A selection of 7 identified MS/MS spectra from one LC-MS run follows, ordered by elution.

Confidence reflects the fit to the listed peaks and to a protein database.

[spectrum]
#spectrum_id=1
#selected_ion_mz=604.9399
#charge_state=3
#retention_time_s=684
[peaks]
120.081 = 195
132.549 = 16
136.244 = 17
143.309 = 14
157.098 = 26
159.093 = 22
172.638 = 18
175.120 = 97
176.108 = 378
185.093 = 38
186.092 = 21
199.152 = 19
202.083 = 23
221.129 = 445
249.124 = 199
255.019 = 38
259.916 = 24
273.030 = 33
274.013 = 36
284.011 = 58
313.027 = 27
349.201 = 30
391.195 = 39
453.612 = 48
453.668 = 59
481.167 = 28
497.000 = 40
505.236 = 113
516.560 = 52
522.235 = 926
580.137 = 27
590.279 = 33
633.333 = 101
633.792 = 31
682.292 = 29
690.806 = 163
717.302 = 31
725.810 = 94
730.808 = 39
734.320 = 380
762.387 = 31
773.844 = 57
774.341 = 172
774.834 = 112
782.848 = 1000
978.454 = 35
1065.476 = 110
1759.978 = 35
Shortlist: {"FTPSNNSSSEEKNTDR": "high, 99%"}
Theoretical neutral mass: 1811.7922 Da | Precursor mass error: +3.1 ppm | Share of listed intensity explained: 77% | Measured neutral mass: 1811.798 Da | Residues the ladder does not order: F1-T2, N6-S7, S9-E10, T14-D15
Fragment ions: y14^2+ = 782.848, y14^3+ = 522.235, a2 = 221.129, y13^2+ = 734.320, b2 = 249.124, immonium F = 120.081, y14-17^2+ = 774.341, y12^2+ = 690.806, y4 = 505.236, y9 = 1065.476, y5 = 633.333, y1 = 175.120, y13-17^2+ = 725.810, y14-18^2+ = 773.844, y3 = 391.195, internal PS = 185.093, y8 = 978.454, y11^2+ = 633.792, y6 = 762.387, y12-17^2+ = 682.292, internal PS-28 = 157.098, internal SN = 202.083

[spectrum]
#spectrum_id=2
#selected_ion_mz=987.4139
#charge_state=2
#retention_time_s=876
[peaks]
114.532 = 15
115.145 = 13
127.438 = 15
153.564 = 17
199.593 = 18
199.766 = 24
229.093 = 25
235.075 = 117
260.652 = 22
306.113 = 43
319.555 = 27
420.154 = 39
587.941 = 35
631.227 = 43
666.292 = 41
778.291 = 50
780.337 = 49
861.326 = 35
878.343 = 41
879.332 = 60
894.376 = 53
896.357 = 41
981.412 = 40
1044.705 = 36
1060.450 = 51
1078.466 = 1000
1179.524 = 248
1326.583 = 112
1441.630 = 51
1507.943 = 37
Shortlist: {"M(+15.99)SANNNFTPSNNSSSEEK": "high, 99%"}
Theoretical neutral mass: 1972.8069 Da | Precursor mass error: +3.2 ppm | Share of listed intensity explained: 84% | Measured neutral mass: 1972.813 Da | Residues the ladder does not order: M1-S2, S13-K18
Fragment ions: y10 = 1078.466, y11 = 1179.524, b2 = 235.075, y12 = 1326.583, b8-17 = 879.332, y8 = 894.376, y10-18 = 1060.450, b7-17 = 778.291, y7 = 780.337, b3 = 306.113, b8-18 = 878.343, y6 = 666.292, b8 = 896.357, y9 = 981.412, b4 = 420.154, internal NN = 229.093

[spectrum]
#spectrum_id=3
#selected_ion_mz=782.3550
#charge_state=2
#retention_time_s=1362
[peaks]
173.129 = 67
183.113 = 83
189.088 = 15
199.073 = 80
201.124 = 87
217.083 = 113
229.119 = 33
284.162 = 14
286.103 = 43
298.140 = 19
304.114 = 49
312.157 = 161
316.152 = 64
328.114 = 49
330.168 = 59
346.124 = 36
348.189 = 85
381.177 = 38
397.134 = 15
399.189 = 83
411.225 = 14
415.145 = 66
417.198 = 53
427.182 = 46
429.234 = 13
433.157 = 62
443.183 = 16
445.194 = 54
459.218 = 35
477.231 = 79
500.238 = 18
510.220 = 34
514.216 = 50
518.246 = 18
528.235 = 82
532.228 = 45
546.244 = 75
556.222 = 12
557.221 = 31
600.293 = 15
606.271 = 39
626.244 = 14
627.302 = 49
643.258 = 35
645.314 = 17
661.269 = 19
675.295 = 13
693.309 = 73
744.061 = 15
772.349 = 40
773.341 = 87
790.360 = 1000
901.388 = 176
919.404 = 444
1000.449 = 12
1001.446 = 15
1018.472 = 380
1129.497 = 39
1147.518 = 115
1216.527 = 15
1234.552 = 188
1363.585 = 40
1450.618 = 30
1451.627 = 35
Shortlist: {"LSESEVEPSEENSK": "high, 99%"}
Theoretical neutral mass: 1562.6948 Da | Precursor mass error: +0.4 ppm | Share of listed intensity explained: 88% | Measured neutral mass: 1562.695 Da | Residues the ladder does not order: N12-K14
Fragment ions: y7 = 790.360, y8 = 919.404, y9 = 1018.472, y11 = 1234.552, y8-18 = 901.388, b3-18 = 312.157, y10 = 1147.518, internal SE = 217.083, b2 = 201.124, y3 = 348.189, b2-18 = 183.113, b4-18 = 399.189, b5-18 = 528.235, internal SE-18 = 199.073, y4 = 477.231, b5 = 546.244, y6 = 693.309, a2 = 173.129, internal SEV = 316.152, internal SESE = 433.157, b3 = 330.168, internal ESEV = 445.194, b4 = 417.198, b6-18 = 627.302, internal ESE-18 = 328.114, internal SES = 304.114, internal SES-18 = 286.103, y12 = 1363.585, y7-18 = 772.349, y10-18 = 1129.497, y5 = 606.271, internal ESE = 346.124, y13 M+1 = 1451.627, y4-18 = 459.218, internal EV = 229.119, internal PSEEN = 557.221, y13 = 1450.618, internal SEV-18 = 298.140, a5 = 518.246, b6 = 645.314, internal SE-28 = 189.088, y9-17 = 1001.446, b11 = 1216.527, y6-18 = 675.295

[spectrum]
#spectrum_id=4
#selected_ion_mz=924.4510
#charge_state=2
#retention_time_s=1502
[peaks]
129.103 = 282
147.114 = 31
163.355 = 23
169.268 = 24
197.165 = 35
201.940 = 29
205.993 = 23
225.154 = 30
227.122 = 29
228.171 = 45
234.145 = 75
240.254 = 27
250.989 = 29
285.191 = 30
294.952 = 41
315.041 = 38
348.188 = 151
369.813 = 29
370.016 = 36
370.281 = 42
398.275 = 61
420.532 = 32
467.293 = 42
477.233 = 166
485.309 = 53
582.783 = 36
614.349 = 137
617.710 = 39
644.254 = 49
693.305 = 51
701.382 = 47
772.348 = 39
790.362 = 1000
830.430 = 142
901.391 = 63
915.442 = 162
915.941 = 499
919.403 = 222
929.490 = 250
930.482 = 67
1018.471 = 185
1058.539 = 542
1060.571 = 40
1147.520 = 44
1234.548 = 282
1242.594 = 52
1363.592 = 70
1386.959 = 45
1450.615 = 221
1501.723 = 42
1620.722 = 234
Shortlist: {"KVGLSESEVEPSEENSK": "high, 99%"}
Theoretical neutral mass: 1846.8796 Da | Precursor mass error: +4.2 ppm | Share of listed intensity explained: 87% | Measured neutral mass: 1846.887 Da | Residues the ladder does not order: K1-V2, S12-E13
Fragment ions: y7 = 790.362, b10 = 1058.539, precursor-17^2+ = 915.941, y1-18 = 129.103, y11 = 1234.548, b9 = 929.490, y15 = 1620.722, y8 = 919.403, y13 = 1450.615, y9 = 1018.471, y4 = 477.233, precursor-18^2+ = 915.442, y3 = 348.188, b8 = 830.430, b6 = 614.349, y2 = 234.145, y12 = 1363.592, y8-18 = 901.391, b4 = 398.275, b5 = 485.309, y6 = 693.305, internal PSEENS = 644.254, b7 = 701.382, b2 = 228.171, y10 = 1147.520, a4 = 370.281, b5-18 = 467.293, y7-18 = 772.348, y1 = 147.114, b3 = 285.191

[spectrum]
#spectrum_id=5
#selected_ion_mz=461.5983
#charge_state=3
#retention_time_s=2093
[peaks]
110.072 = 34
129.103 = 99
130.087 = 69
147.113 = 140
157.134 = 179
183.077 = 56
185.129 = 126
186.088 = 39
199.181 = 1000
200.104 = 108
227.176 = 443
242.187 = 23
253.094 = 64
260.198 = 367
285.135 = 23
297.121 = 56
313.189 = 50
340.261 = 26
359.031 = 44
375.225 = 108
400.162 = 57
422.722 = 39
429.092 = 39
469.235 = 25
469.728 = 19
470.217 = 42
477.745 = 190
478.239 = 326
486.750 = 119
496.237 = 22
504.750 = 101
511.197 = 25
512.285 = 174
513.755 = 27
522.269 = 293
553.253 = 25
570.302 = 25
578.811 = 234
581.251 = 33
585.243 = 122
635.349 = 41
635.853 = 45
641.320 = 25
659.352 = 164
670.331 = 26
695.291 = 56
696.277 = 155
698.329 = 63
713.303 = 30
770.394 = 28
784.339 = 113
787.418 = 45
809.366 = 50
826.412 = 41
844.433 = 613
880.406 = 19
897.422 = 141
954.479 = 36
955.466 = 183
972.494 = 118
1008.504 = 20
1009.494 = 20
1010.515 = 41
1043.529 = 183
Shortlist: {"LLLAQGQFHDLK": "high, 99%"}
Theoretical neutral mass: 1381.7718 Da | Precursor mass error: +0.9 ppm | Share of listed intensity explained: 81% | Measured neutral mass: 1381.773 Da | Residues the ladder does not order: none
Fragment ions: a2 = 199.181, y7 = 844.433, b2 = 227.176, y2 = 260.198, y8-17^2+ = 478.239, y9^2+ = 522.269, y10^2+ = 578.811, y8-18^2+ = 477.745, y9 = 1043.529, y8-17 = 955.466, internal LA-28 = 157.134, y4 = 512.285, y5 = 659.352, y1 = 147.113, internal LA = 185.129, y8^2+ = 486.750, y8 = 972.494, internal AQ = 200.104, y3 = 375.225, y1-18 = 129.103, y1-17 = 130.087, internal HD = 253.094, internal FHD = 400.162, internal LAQ = 313.189, y6 = 787.418, y11^2+ M+1 = 635.853, internal GQFH = 470.217, y11^2+ = 635.349, internal QG = 186.088, y7^2+ = 422.722, y8-18 = 954.479, immonium H = 110.072, y9-17^2+ = 513.755, b3 = 340.261, y10-17^2+ = 570.302, internal FH = 285.135, y2-18 = 242.187

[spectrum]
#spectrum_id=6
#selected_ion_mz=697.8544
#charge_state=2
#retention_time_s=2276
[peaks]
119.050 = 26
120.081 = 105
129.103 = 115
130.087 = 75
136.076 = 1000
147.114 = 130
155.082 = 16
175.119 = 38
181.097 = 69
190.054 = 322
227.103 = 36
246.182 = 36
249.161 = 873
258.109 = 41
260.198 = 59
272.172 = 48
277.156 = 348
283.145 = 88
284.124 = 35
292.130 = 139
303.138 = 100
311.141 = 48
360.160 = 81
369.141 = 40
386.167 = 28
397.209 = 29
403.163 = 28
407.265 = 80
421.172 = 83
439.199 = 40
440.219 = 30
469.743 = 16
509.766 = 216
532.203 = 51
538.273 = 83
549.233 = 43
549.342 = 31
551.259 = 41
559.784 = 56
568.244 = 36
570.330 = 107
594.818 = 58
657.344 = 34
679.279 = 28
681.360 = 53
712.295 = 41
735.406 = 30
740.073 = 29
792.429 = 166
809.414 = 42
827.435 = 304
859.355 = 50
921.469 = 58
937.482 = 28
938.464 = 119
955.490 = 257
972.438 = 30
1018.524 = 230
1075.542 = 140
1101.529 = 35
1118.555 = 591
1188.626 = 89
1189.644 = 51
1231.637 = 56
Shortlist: {"YLYQEQYFIK": "high, 99%"}
Theoretical neutral mass: 1393.6918 Da | Precursor mass error: +1.8 ppm | Share of listed intensity explained: 68% | Measured neutral mass: 1393.694 Da | Residues the ladder does not order: E5-Q6
Fragment ions: immonium Y = 136.076, a2 = 249.161, y8 = 1118.555, b2 = 277.156, y6 = 827.435, y7 = 955.490, internal YQ = 292.130, y1 = 147.114, y7-17 = 938.464, y1-18 = 129.103, y4 = 570.330, immonium F = 120.081, internal YF-28 = 283.145, internal YQE = 421.172, y3 = 407.265, y1-17 = 130.087, y2 = 260.198, y8^2+ = 559.784, y9 = 1231.637, y5-17 = 681.360, internal YF = 311.141, internal YQEQ = 549.233, y6-18 = 809.414, internal QE = 258.109, internal QYF = 439.199, internal EQYF = 568.244, y8-17 = 1101.529, b3 = 440.219, internal YQE-18 = 403.163, internal QEQ = 386.167, y7-18 = 937.482

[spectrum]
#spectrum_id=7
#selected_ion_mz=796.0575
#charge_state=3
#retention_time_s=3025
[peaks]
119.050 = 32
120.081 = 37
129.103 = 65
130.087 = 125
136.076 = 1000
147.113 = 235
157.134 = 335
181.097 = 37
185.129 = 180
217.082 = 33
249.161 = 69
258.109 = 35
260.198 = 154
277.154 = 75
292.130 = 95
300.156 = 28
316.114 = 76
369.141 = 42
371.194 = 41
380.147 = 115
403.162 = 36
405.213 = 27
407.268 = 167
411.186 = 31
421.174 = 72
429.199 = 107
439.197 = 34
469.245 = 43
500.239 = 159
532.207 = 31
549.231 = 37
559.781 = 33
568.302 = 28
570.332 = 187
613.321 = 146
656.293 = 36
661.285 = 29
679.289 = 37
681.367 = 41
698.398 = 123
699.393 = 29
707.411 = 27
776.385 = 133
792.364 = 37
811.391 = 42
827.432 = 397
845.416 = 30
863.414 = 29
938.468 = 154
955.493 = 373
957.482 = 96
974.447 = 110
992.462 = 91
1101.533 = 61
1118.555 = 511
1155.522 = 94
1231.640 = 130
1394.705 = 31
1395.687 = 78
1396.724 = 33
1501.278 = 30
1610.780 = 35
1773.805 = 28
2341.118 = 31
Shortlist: {"ALEDALYSEYLYQEQYFIK": "high, 99%"}
Theoretical neutral mass: 2385.1416 Da | Precursor mass error: +3.8 ppm | Share of listed intensity explained: 85% | Measured neutral mass: 2385.151 Da | Residues the ladder does not order: A1-L2, E3-D4, E14-Q15
Fragment ions: immonium Y = 136.076, y8 = 1118.555, y6 = 827.432, y7 = 955.493, a2 = 157.134, y1 = 147.113, y4 = 570.332, b2 = 185.129, y3 = 407.268, b5 = 500.239, y2 = 260.198, y7-17 = 938.468, b6 = 613.321, b7 = 776.385, y9 = 1231.640, y1-17 = 130.087, internal YSE = 380.147, b9-18 = 974.447, b4 = 429.199, internal YQ = 292.130, b10 = 1155.522, b9 = 992.462, internal EDA = 316.114, y4-17^2+ = 277.154, internal YQE = 421.174, y1-18 = 129.103, y7-18^2+ = 469.245, y5-17 = 681.367, immonium F = 120.081, internal YQEQ = 549.231, internal YQE-18 = 403.162, internal QE = 258.109, y12 = 1610.780, internal QYF = 439.197, internal SE = 217.082, y8^2+ = 559.781, y10 = 1394.705, b4-18 = 411.186, b8 = 863.414, internal DAL = 300.156, y6-18^2+ = 405.213

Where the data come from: This sample is of Homo sapiens origin. The method of fragmentation was HCD.